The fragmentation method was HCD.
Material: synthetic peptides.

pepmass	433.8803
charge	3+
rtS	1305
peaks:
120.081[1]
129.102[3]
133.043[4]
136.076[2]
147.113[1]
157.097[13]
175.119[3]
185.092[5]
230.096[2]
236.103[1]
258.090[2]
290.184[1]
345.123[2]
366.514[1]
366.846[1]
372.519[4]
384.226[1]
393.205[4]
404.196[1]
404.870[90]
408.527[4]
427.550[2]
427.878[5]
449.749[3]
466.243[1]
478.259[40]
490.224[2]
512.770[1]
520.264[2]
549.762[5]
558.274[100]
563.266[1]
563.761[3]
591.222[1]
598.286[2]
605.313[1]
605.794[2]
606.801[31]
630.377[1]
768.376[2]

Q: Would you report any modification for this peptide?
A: Yes, record carbamidomethylation on C3.

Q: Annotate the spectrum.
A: {"133.043": "immonium C(cam)", "136.076": "immonium Y", "157.097": "a2", "175.119": "y1", "185.092": "b2", "230.096": "int PC[Carbamidomethyl]-CO", "258.090": "int PC[Carbamidomethyl]", "345.123": "b3", "372.519": "y8+++", "393.205": "y5++", "404.870": "y9+++", "427.878": "p-H2O+++", "449.749": "y6++", "466.243": "y3", "478.259": "y7++", "549.762": "y8-NH3++", "558.274": "y8++", "563.266": "b9++", "598.286": "y9-NH3++", "605.313": "y4-NH3", "606.801": "y9++", "768.376": "y5-NH3"}

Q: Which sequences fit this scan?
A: SPC[Carbamidomethyl]GLYRQYR (confidence 99%)